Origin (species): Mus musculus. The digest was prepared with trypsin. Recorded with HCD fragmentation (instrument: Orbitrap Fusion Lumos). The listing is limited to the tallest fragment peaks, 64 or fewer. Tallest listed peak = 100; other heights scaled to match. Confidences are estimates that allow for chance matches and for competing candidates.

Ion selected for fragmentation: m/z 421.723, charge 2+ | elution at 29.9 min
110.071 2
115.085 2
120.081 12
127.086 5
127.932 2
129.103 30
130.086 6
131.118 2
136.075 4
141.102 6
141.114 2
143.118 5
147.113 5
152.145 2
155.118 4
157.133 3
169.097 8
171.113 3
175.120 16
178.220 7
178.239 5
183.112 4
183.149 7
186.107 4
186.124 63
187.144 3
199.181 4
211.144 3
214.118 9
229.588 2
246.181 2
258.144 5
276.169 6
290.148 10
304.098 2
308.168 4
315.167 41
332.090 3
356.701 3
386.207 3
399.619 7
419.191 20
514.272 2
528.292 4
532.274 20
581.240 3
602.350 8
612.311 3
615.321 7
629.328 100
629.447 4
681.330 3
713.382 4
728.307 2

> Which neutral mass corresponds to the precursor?
The neutral mass is 841.431 Da, from (m/z − 1.00728) × 2.

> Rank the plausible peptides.
NVPLEDR
Confidence: 98%

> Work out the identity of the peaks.
175.12 is y(1), 290.15 is y(2), 419.19 is y(3), 532.27 is y(4), 629.33 is y(5), 315.17 is y(5)^2, 214.12 is b(2), 186.12 is a(2), 183.15 is int. PL-CO, 211.14 is int. PL

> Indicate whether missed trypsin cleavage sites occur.
Zero missed sites.

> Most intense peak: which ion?
m/z 629.328: y(5), the last 5 residues (PLEDR), charge 1+.